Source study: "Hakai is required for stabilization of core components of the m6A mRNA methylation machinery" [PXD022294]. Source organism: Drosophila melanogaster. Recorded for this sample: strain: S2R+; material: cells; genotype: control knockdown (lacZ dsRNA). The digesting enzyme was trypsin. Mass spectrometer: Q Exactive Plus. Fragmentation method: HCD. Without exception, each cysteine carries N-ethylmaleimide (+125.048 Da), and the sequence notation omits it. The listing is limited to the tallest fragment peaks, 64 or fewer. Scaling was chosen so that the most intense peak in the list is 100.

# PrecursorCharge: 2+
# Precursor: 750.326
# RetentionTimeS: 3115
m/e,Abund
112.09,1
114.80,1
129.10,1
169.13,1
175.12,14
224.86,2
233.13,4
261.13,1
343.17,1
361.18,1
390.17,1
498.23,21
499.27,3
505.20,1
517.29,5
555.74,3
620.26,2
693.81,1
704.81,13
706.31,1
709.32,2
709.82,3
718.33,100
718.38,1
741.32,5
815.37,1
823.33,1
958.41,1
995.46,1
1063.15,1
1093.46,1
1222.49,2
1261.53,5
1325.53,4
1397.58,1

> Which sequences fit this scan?
1. M[+15.9949]IEDYEADRADR [0.99]

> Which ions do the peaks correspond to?
y1 at 175.12, y3 at 361.18, y4 at 517.29, y8 at 995.46, y8++ at 498.23, y9++ at 555.74, y10++ at 620.26, b2 at 261.13, b3 at 390.17, b4 at 505.20, b11 at 1325.53, y3-H2O at 343.17, y4-H2O at 499.27, y7-NH3 at 815.37, y9-NH3 at 1093.46, y10-NH3 at 1222.49, b11-CH4SO at 1261.53, a2 at 233.13, precursor-CH4SO++ at 718.33, precursor-H2O++ at 741.32, imm(R-NH3) at 112.09